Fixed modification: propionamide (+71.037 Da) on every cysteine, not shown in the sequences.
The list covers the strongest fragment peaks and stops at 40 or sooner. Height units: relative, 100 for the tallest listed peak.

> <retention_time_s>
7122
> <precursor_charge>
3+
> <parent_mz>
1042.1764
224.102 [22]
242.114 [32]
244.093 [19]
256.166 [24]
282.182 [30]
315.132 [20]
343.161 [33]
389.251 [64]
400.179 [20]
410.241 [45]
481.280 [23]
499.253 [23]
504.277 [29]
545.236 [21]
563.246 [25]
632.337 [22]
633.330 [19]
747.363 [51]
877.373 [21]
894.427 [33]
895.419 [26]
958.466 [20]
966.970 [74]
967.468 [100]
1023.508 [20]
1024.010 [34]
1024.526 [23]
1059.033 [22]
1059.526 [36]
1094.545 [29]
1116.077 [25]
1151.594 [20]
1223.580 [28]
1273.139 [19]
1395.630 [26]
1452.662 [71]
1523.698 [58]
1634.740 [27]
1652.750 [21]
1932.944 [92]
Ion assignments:
mz,ion
389.251,y3
504.277,y4
747.363,y6
894.427,y7
1094.545,y9
1223.580,y10
1395.630,y12
1452.662,y13
1523.698,y14
1932.944,y18
966.970,y18++
1023.508,y19++
1059.033,y20++
1634.740,y15-NH3
958.466,y18-NH3++
242.114,b3-H2O
343.161,b4-H2O
400.179,b5-H2O
563.246,b6-H2O
877.373,b9-H2O
244.093,DQ internal
256.166,AIA internal
282.182,ALP internal
315.132,DQA internal
410.241,PALQ internal
481.280,PALQA internal
967.468,y18++ iso1
1024.010,y19++ iso1
Sequence: GTTTGYDQAIALPALQAGGDESLFNEN[Deamidated]NKK
Assignment confidence: fair, 80%
Next best: GTTTGYDQAIALPALQAGGDESLFNENN[Deamidated]KK [speculative, 5%]
Source protein: Uncharacterized protein (PANT1444_LOCUS10839, A0A7S0EMT2) | Location: 240-269 | Precursor neutral mass: 3123.507 Da

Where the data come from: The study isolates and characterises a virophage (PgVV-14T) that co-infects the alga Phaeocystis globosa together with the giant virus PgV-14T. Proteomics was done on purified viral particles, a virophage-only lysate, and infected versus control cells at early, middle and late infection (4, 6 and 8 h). The sample: method: Q Exactive HF. Protease: trypsin. The experiment used HCD for fragmentation.